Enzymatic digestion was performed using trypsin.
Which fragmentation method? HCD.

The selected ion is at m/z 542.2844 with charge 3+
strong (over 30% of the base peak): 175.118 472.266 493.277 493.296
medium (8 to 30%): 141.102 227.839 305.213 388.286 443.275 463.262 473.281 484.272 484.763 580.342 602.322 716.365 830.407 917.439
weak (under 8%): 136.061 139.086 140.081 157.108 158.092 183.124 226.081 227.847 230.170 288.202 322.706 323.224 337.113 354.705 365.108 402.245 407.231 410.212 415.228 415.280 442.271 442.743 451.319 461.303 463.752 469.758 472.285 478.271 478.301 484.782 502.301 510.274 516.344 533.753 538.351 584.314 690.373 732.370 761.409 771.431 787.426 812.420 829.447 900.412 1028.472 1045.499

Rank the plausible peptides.
M(+15.99)K(+304.21)QSNNEANLR, 0.99

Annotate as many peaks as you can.
175.118: y1+
917.439: y8+
305.213: tag ion
716.365: y6+
473.281: y4+
580.342: b2+
830.407: y7+
602.322: y5+
516.344: b2-CH4SO+
1045.499: y9+
158.092: y1-NH3+
402.245: y3+
157.108: y1-H2O+
354.705: b3++
584.314: y5-H2O+
288.202: y2+
1028.472: y9-NH3+
900.412: y8-NH3+

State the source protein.
Programmed cell death 6-interacting protein (PDCD6IP, Q8WUM4), residues 639 to 649.

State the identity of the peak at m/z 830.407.
Peak at m/z 830.407, assigned y7+: the last 7 residues (NNEANLR), charge 1+.